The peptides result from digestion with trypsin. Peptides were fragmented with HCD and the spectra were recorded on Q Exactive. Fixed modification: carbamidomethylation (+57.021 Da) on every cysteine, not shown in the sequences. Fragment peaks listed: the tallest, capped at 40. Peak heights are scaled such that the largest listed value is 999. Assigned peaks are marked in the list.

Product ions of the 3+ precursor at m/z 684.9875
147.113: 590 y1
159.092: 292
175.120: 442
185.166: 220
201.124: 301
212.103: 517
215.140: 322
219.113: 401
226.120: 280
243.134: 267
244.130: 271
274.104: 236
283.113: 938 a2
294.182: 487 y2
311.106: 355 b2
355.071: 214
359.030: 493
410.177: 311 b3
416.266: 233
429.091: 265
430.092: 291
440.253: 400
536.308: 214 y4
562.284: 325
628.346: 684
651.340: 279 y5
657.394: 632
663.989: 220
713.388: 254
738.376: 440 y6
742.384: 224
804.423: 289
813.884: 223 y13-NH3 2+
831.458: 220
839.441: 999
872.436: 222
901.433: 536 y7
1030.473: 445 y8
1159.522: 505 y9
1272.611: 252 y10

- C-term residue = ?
  Lysine (K).

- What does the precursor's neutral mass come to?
  Computed: 2051.941 Da. Method: (m/z − 1.00728) × 3.

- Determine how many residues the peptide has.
  16 amino acid residues.

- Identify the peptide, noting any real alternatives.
  M(ox)YVQDKIEEYSDEIFK
Estimated confidence: very high, 99%

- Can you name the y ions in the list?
  y1, y2, y4, y5, y6, y7, y8, y9 and y10.